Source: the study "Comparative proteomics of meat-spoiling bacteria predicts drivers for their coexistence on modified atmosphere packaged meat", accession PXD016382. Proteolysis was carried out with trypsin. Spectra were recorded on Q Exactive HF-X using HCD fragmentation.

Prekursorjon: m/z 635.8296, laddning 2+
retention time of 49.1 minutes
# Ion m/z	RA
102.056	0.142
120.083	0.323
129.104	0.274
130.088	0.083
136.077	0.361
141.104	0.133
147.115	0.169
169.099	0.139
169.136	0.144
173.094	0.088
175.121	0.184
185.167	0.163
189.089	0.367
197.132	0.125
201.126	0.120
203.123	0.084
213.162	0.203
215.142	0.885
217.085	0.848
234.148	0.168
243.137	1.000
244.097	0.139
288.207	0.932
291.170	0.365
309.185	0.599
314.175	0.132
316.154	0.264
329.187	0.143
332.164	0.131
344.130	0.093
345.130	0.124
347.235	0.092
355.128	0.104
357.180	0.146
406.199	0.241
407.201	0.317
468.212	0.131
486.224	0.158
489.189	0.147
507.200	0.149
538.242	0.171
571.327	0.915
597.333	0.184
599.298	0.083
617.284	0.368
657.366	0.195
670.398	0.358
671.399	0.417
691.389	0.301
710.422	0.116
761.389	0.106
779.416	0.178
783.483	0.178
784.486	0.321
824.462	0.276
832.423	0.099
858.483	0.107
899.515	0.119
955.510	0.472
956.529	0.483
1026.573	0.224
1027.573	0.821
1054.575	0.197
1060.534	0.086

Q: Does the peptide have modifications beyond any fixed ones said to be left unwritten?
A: The answer is no.

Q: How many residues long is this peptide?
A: Number of residues: 11.

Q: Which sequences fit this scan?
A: SEVMNLSYLSK [0.99]

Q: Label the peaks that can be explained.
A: 217.085 b2, 955.510 y8, 189.089 a2, 136.077 imm. Y, 824.462 y7, 129.104 y1-H2O, 316.154 b3, 1054.575 y9, 597.333 y5, 147.115 y1, 234.148 y2, 102.056 imm. E, 710.422 y6, 347.235 y3, 130.088 y1-NH3

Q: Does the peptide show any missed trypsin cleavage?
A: Count: 0.